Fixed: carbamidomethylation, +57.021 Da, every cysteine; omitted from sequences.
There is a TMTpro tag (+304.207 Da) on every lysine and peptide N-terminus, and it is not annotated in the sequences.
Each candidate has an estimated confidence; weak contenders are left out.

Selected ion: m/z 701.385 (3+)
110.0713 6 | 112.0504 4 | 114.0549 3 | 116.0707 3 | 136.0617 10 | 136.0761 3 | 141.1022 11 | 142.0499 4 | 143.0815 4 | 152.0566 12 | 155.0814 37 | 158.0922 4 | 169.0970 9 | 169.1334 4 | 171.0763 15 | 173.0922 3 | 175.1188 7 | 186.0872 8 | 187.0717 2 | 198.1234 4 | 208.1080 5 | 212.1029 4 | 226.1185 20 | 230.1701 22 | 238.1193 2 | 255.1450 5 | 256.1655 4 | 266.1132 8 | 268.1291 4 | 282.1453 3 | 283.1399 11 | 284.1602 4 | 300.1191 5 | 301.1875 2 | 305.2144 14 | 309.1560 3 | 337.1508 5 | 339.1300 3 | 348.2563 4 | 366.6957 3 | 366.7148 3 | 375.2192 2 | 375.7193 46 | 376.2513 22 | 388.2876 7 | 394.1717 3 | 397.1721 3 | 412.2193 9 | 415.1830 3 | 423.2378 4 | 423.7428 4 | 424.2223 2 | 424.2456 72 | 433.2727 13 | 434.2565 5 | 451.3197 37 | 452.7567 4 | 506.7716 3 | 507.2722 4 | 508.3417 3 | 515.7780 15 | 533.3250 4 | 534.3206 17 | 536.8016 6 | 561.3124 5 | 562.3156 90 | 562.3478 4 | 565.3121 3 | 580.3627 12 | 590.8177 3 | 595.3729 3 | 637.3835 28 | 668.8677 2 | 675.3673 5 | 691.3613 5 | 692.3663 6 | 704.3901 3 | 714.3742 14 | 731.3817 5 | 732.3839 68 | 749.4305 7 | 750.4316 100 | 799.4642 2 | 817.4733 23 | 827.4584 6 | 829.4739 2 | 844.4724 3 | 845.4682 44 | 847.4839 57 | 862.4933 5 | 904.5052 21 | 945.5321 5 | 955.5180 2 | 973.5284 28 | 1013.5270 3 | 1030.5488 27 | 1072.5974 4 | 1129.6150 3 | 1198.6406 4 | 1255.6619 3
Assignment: AGEP[+15.9949]GLQGPAGPP[+15.9949]GEK
Confidence: probable
Elemental formula: C79[13C]14H150N20[15N]4O30 | Protein match: Collagen alpha-1(II) chain (COL2A1, P02458) | Protein positions: 941-956 | Organism: Homo sapiens | Residues the ladder does not order: P9-A10
Fragment annotation: 141.1022 PA-CO internal | 143.0815 P[+15.9949]G-CO internal | 155.0814 GP internal | 158.0922 QG-CO internal | 169.0970 PA internal | 171.0763 P[+15.9949]G internal | 186.0872 QG internal | 187.0717 GE internal | 226.1185 GPA internal | 268.1291 GPP[+15.9949] internal | 283.1399 QGP internal | 284.1602 P[+15.9949]GL internal | 300.1191 GEP[+15.9949] internal | 305.2144 whole tag | 348.2563 a1 | 366.7148 y4-H2O(2+) | 375.7193 y4(2+) | 376.2513 b1 | 397.1721 PP[+15.9949]GE internal | 412.2193 P[+15.9949]GLQ internal | 424.2456 y5(2+) | 433.2727 b2 | 451.3197 y1 | 452.7567 y6(2+) | 534.3206 a3 | 536.8016 y8(2+) | 562.3156 b3 | 562.3478 y2-H2O | 565.3121 y9(2+) | 580.3627 y2 | 637.3835 y3 | 675.3673 b4 | 704.3901 a5 | 714.3742 b5-H2O | 732.3839 b5 | 750.4316 y4 | 817.4733 a6 | 827.4584 b6-H2O | 829.4739 y5-H2O | 845.4682 b6 | 847.4839 y5 | 904.5052 y6 | 945.5321 a7 | 955.5180 b7-H2O | 973.5284 b7 | 1013.5270 b8-NH3 | 1030.5488 b8 | 1072.5974 y8 | 1129.6150 y9 | 1198.6406 b10 | 1255.6619 b11

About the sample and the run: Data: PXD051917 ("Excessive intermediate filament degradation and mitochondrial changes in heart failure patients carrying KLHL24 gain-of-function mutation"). The material is from Homo sapiens. Peptides were produced with trypsin as the protease. Fragmentation by HCD; spectra measured on Orbitrap Exploris 480.